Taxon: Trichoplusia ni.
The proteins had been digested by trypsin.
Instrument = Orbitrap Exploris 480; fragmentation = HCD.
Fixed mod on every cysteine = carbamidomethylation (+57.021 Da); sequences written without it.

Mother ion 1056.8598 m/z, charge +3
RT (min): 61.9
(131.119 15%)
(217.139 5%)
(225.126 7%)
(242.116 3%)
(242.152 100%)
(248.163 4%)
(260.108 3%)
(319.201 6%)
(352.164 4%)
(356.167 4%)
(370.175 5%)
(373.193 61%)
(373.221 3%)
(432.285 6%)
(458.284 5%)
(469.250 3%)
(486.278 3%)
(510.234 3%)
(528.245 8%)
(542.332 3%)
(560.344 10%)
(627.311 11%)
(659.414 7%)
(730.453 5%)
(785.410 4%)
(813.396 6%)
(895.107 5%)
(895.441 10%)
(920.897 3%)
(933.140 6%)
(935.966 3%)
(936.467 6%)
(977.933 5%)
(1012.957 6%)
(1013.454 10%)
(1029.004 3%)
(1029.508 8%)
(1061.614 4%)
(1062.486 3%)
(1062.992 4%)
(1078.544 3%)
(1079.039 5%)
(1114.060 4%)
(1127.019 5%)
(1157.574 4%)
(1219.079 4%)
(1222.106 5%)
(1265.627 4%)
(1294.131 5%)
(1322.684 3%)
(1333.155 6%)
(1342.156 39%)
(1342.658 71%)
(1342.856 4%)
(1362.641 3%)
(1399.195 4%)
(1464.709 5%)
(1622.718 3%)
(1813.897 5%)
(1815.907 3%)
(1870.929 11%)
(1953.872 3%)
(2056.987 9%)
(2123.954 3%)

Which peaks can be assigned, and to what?
248.16 y(2), 319.20 y(3), 432.29 y(4), 560.34 y(5), 659.41 y(6), 730.45 y(7), 1061.61 y(10), 1813.90 y(16), 1870.93 y(17), 935.97 y(17)++, 2056.99 y(18), 1029.00 y(18)++, 1078.54 y(19)++, 1114.06 y(20)++, 1157.57 y(21)++, 1342.16 y(25)++, 242.15 b(2), 373.19 b(3), 486.28 b(4), 542.33 y(5)-H2O, 1333.16 y(25)-H2O++, 225.13 b(2)-NH3, 356.17 b(3)-NH3, 469.25 b(4)-NH3, 458.28 a(4), 242.12 internal-PGS, 260.11 internal-QM, 370.18 internal-PGSQ, 528.25 internal-PGSQSA, 936.47 y(17)++ isotope, 1079.04 y(19)++ isotope, 1342.66 y(25)++ isotope

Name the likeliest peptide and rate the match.
  LQMLPGSQSAVWGPEHEEMSMLAVQLATK (prob. 0.99)

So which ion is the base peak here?
m/z 242.152 is b(2): the first 2 residues (LQ), charge 1+.

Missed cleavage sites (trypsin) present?
No missed sites.

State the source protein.
ubiquitinyl hydrolase 1 (LOC113492721, A0A7E5VD15), residues 1971 to 1999.